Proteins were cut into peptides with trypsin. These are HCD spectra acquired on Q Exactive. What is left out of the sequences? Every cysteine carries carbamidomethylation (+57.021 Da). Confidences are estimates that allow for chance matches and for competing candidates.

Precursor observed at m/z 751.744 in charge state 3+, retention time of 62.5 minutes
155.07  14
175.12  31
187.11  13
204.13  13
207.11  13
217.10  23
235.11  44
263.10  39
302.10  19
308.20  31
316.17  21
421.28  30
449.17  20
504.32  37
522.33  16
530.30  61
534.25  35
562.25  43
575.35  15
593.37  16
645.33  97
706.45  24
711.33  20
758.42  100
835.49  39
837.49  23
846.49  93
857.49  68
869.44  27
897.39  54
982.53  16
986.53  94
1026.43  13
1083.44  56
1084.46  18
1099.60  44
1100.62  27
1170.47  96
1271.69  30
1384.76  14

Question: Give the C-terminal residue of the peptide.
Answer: R, that is, arginine.

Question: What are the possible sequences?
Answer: FDEGLPPILTALEVLDNQIR [99%]

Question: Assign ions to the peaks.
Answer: y1 +R (175.12) | y4 +NQI (530.30) | y5 +D (645.33) | y6 +L (758.42) | y7 +V (857.49) | y8 +E (986.53) | y9 +L (1099.60) | y11 +TA (1271.69) | y12 +L (1384.76) | y15²⁺ +PPI (846.49) | b2 +FD (263.10) | b4 +EG (449.17) | b5 +L (562.25) | b8 +PPI (869.44) | b9 +L (982.53) | y15-H2O²⁺ (837.49) | a2 (235.11) | a5 (534.25) | int(DEG) (302.10) | int(LPP) (308.20) | int(LPPI) (421.28) | int(PPILT) (522.33) | int(PPILTA) (593.37)

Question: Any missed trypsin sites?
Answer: No.

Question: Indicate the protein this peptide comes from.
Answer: ATP synthase subunit beta (nsatp2.1.1, O82721, Nicotiana sylvestris), residues 105 to 124 (other genes whose proteins hold it: 5).